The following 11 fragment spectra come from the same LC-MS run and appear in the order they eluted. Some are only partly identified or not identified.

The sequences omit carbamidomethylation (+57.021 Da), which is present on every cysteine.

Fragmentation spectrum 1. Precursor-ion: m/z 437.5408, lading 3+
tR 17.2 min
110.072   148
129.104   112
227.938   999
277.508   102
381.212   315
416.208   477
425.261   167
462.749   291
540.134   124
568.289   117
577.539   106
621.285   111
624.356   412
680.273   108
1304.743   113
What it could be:
#1 (-17.03)-QGAM(+15.99)YHAQHLR	fairly confident
Bond coverage: 4 of 10
Measured neutral mass: 1309.601 Da
Marked peaks:
  425.261 y3
  624.356 y5
  381.212 y6^2+
  462.749 y7^2+
  416.208 parent-64^3+
  110.072 Imm-H

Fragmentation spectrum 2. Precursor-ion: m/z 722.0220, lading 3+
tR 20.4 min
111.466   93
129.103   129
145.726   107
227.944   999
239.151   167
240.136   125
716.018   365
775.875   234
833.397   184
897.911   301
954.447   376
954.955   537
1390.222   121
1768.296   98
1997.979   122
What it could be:
#1 QKLEDSSRETQSQLETER	tentative
Measured neutral mass: 2163.044 Da
Marked peaks:
  775.875 y13^2+
  833.397 y14^2+
  897.911 y15^2+
  954.447 y16^2+
  239.151 b2-18
  240.136 b2-17
  716.018 parent-18^3+
  954.955 y16^2+ isotope

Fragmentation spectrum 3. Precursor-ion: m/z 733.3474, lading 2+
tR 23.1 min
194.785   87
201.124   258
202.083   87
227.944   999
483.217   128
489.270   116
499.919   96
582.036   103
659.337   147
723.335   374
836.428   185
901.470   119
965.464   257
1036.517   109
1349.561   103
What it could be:
#1 EVSNAEISM(+15.99)GDVAK	fairly confident
Bond coverage: 5 of 13
Measured neutral mass: 1464.680 Da
Marked peaks:
  489.270 y5
  723.335 y7
  836.428 y8
  965.464 y9
  1036.517 y10
  659.337 y7-64
  901.470 y9-64
  483.217 b5-18
  201.124 a2
  202.083 internal-SN

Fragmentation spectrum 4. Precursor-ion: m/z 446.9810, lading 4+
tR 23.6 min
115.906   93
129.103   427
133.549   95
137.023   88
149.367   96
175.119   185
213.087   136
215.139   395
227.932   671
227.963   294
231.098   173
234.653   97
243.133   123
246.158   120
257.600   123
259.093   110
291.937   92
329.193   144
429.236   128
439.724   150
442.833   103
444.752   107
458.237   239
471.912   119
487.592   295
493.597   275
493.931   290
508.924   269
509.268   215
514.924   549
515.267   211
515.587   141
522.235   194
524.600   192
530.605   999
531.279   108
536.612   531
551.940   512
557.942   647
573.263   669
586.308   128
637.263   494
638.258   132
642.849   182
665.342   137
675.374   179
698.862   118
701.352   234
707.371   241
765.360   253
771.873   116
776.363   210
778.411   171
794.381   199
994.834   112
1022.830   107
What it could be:
#1 LEEEIRHLKDEM(+15.99)AR	confident
Bond coverage: 11 of 13
Measured neutral mass: 1783.895 Da
Marked peaks:
  175.119 y1
  246.158 y2
  522.235 y4
  637.263 y5
  765.360 y6
  439.724 y7^2+
  586.308 y9^2+
  642.849 y10^2+
  707.371 y11^2+
  471.912 y11^3+
  514.924 y12^3+
  557.942 y13^3+
  243.133 b2
  329.193 y3-64
  458.237 y4-64
  573.263 y5-64
  675.374 y11-64^2+
  698.862 y11-17^2+
  215.139 a2

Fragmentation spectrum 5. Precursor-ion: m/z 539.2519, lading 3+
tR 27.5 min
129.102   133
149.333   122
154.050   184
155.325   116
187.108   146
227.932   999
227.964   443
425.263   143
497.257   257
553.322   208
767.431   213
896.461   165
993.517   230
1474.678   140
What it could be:
#1 SM(+15.99)SDVSPEDVQHLR	fairly confident
Bond coverage: 4 of 13
Measured neutral mass: 1614.734 Da
Marked peaks:
  425.263 y3
  553.322 y4
  896.461 y7
  993.517 y8
  497.257 y8^2+

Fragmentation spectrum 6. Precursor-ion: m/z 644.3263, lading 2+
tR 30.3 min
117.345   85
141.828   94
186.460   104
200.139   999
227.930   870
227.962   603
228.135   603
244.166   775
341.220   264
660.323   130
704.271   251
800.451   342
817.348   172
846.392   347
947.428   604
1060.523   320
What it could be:
#1 NLLTGETEADPK	fairly confident
Bond coverage: 5 of 11
Measured neutral mass: 1286.638 Da
Marked peaks:
  244.166 y2
  660.323 y6
  846.392 y8
  947.428 y9
  1060.523 y10
  228.135 b2
  341.220 b3
  200.139 a2

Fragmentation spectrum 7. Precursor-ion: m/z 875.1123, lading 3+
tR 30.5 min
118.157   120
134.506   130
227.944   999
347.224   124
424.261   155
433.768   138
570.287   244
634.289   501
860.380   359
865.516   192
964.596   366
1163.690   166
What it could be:
#1 VLRPQVTAVAQQSQGEAPEPQDM(+15.99)K	fairly confident
Bond coverage: 6 of 23
Species: Heterocephalus glaber
Measured neutral mass: 2622.315 Da
Marked peaks:
  634.289 y5
  860.380 y7
  347.224 b6^2+
  865.516 b8
  964.596 b9
  1163.690 b11
  570.287 y5-64
  424.261 b8-18^2+

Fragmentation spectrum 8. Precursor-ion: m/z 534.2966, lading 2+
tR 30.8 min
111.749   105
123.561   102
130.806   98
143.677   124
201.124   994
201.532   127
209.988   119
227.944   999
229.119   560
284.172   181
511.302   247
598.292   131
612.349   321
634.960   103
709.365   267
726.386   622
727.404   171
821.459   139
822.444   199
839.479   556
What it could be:
#1 DLLNTGGLHK	confident
Bond coverage: 5 of 9
Measured neutral mass: 1066.579 Da
Marked peaks:
  284.172 y2
  511.302 y5
  612.349 y6
  726.386 y7
  839.479 y8
  229.119 b2
  709.365 y7-17
  821.459 y8-18
  822.444 y8-17
  201.124 a2

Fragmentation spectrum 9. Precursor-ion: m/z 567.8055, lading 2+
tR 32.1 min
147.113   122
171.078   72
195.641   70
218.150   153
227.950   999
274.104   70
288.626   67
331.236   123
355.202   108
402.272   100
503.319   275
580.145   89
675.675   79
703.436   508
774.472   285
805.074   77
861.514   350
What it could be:
#1 GDTSASITALAK	confident
Bond coverage: 8 of 11
Species: Heterocephalus glaber
Measured neutral mass: 1133.596 Da
Marked peaks:
  147.113 y1
  218.150 y2
  331.236 y3
  402.272 y4
  503.319 y5
  703.436 y7
  774.472 y8
  274.104 b3

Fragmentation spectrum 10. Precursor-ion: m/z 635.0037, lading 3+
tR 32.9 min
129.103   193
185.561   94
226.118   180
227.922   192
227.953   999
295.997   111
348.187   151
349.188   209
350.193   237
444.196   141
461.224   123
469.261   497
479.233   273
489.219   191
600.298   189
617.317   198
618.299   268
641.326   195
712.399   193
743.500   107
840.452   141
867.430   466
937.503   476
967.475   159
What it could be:
#1 KAPEQSPEVPQLDSKHL	fairly confident
Bond coverage: 5 of 16
Measured neutral mass: 1901.989 Da
Marked peaks:
  712.399 y6
  840.452 y7
  937.503 y8
  469.261 y8^2+
  641.326 b6
  867.430 b8
  348.187 y6-17^2+

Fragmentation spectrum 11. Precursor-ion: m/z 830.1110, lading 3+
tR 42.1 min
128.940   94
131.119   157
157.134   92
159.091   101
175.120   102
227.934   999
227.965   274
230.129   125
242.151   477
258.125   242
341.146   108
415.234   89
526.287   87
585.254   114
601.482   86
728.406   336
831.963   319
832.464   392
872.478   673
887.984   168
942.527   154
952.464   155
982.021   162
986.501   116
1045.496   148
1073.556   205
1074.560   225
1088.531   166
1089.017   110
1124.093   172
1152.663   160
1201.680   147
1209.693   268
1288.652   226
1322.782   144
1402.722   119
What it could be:
#1 LQVNAGDQPGADLGPLITPQAKER	fairly confident
Bond coverage: 11 of 23
Measured neutral mass: 2487.311 Da
Marked peaks:
  175.120 y1
  728.406 y6
  415.234 y7^2+
  942.527 y8
  1152.663 y10
  1209.693 y11
  1322.782 y12
  831.963 y16^2+
  982.021 y19^2+
  1074.560 y21^2+
  1124.093 y22^2+
  242.151 b2
  341.146 internal-DQP
  832.464 y16^2+ isotope

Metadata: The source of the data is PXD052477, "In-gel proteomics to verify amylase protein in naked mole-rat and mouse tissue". Organisms in this study: Mus musculus and Heterocephalus glaber. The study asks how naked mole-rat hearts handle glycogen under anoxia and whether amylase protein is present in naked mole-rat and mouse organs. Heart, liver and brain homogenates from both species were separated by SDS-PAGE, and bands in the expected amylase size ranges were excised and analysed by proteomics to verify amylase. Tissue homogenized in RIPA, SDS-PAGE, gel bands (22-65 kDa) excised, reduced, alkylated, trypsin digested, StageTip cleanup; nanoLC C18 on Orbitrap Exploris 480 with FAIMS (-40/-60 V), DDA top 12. The sample: extract: in-gel tryptic digest. Proteins were cut into peptides with trypsin. MS/MS on Orbitrap Exploris 480, fragmentation by HCD.